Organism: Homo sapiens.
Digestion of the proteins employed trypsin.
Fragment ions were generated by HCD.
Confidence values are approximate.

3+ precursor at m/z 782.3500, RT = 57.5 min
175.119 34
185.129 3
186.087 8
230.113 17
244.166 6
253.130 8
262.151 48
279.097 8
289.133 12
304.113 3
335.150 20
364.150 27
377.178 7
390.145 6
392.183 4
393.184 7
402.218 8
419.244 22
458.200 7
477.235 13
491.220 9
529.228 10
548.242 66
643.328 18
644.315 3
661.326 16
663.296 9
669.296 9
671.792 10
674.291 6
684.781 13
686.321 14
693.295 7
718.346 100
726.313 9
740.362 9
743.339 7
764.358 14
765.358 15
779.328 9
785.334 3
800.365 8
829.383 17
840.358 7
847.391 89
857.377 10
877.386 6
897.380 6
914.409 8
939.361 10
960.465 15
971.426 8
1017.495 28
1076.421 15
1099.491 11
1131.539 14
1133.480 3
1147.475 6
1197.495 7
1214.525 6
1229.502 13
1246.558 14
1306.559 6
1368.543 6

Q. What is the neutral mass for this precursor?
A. Mass (neutral) 2344.028 Da, computed as (m/z − 1.00728) × 3.

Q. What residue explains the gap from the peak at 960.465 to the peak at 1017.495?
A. Taking the difference yields 57.030, in agreement with glycine (G), residue mass 57.021.

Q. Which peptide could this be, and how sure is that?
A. GRDEAR[+0.9840]GGGGGQDNGLEGLGNDSR
Chance of being right: 0.99

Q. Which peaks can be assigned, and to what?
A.
y1	175.119
int(GQ)	186.087
y2	262.151
b6-NH3++	335.150
y3	377.178
b4	458.200
y4	491.220
y5	548.242
y6	661.326
b6-NH3	669.296
b15-NH3++	684.781
b6	686.321
b15++	693.295
y7	718.346
b7-NH3	726.313
b7	743.339
b8	800.365
y8-H2O	829.383
b9-NH3	840.358
y8	847.391
b9	857.377
b10-NH3	897.380
b10	914.409
y9	960.465
b11	971.426
y10	1017.495
b12	1099.491
y11	1131.539
b13-NH3	1197.495
b13	1214.525
y12	1246.558
b15-NH3	1368.543

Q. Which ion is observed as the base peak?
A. m/z 718.346 represents y7, namely the last 7 residues (GLGNDSR), charge 1+.

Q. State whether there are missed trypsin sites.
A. 1 missed, following R2.

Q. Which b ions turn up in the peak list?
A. b4, b6, b7, b8, b9, b10, b11, b12, b13 and b15.